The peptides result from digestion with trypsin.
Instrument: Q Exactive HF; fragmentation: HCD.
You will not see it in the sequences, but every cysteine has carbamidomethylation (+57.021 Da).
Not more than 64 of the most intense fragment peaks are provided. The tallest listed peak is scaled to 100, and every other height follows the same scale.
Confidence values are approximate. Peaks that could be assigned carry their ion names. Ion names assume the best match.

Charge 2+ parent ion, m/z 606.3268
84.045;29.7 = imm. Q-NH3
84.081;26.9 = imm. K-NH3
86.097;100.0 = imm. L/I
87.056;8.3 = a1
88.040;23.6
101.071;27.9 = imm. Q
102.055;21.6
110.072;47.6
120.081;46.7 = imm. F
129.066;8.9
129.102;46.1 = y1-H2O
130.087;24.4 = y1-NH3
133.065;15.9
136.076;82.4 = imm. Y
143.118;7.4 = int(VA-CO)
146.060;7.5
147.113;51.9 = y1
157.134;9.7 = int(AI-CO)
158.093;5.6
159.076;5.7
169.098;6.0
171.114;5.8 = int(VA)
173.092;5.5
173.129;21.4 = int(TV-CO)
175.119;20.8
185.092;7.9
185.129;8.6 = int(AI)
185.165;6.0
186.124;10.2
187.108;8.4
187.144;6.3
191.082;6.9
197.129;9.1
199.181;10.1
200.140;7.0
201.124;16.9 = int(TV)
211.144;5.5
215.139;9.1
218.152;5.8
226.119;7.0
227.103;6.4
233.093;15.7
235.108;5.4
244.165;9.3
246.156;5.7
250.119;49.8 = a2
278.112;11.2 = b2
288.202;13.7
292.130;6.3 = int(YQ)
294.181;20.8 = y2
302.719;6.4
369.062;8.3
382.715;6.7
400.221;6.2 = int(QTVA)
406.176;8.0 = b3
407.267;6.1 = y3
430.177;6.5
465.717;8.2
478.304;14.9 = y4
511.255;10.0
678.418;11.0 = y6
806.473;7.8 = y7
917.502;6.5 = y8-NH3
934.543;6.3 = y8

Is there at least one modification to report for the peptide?
No, none to report.

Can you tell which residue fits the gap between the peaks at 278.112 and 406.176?
The residue mass of glutamine (Q) is 128.059, which matches the gap of 128.064.

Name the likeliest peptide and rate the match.
1. NYQQTVAIFK, near certain

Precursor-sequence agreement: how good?
That is an error of +3.6 ppm, since the calculated m/z is 606.3246.

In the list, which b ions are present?
b2 and b3.

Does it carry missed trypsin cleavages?
None.

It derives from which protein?
K Homology domain-containing protein (vgln-1, Q17832, Caenorhabditis elegans), residues 564 to 573.